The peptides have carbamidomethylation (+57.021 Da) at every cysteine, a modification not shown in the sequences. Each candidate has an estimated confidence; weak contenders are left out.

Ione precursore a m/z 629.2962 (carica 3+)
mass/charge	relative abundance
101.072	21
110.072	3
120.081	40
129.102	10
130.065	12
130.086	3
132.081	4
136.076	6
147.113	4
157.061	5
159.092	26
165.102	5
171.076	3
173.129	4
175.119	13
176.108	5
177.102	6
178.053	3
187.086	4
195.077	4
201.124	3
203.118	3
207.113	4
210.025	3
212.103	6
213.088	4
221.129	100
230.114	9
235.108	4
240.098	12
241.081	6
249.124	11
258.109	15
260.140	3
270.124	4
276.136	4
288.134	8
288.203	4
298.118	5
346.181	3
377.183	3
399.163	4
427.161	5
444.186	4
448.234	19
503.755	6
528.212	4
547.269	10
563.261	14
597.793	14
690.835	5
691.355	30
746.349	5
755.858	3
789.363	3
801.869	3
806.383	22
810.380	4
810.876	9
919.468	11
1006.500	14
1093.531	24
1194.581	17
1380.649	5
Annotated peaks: 175.119: y1 +R, 288.203: y2 +I, 448.234: y3 +C, 563.261: y4 +D, 691.355: y5 +K, 346.181: y5^2+, 806.383: y6 +D, 919.468: y7 +L, 1006.500: y8 +S, 503.755: y8^2+, 1093.531: y9 +S, 547.269: y9^2+, 1194.581: y10 +T, 597.793: y10^2+, 1380.649: y11 +W, 690.835: y11^2+, 249.124: b2 +TF, 377.183: b3 +Q, 789.363: y6-17, 746.349: y12-18^2+, 810.380: y13-18^2+, 810.876: y13-17^2+, 221.129: a2, 173.129: internal SL-28, 201.124: internal SL, 230.114: internal QE-28, 240.098: internal QE-18, 258.109: internal QE, 260.140: internal WT-28, 270.124: internal WT-18, 276.136: internal FQ, 288.134: internal WT, 444.186: internal QEW, 101.072: Q immonium, 120.081: F immonium, 159.092: W immonium
First choice: TFQEWTSSLDKDCIR
Est. probability: 99%
Molecular formula: C81H124N22O28S
Monoisotopic mass: 1884.8676 Da
Precursor error: -0.4 ppm
Matched intensity: 79%
Bonds covered: 13 of 14
From protein: Dynein axonemal heavy chain 2 (DNAH2, Q9P225)
Species: Homo sapiens
Observed mass: 1884.867 Da
Residues whose order the peaks leave open: T1-F2

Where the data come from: Sample from Homo sapiens. Recorded for this sample: material: ejaculated spermatozoa. Digestion of the proteins employed trypsin. Fragmentation mode: HCD.